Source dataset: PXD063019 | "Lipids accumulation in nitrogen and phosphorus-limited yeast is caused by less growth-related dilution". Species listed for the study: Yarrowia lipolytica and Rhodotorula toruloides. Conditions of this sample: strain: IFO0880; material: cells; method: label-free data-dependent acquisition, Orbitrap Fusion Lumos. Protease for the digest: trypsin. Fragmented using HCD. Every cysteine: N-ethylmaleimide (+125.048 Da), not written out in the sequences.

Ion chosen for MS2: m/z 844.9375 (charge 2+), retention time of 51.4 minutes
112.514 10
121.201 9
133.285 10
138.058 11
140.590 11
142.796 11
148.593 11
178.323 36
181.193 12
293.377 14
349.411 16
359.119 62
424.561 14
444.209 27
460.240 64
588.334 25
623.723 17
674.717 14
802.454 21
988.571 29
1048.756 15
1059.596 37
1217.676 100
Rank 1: ADGDIGTASVTLKPTDK - 90%
PTMs: none
Theoretical neutral mass: 1687.8628 Da
Explained intensity: 59%
Bond coverage: 7 of 16
Order not shown by the fragments: A1-D4, G6-T7, S9-V10, T11-L12, P14-K17
Annotated peaks:
* 359.119 = b4
* 460.240 = y4
* 588.334 = y5
* 802.454 = y7
* 988.571 = y9
* 1059.596 = y10
* 1217.676 = y12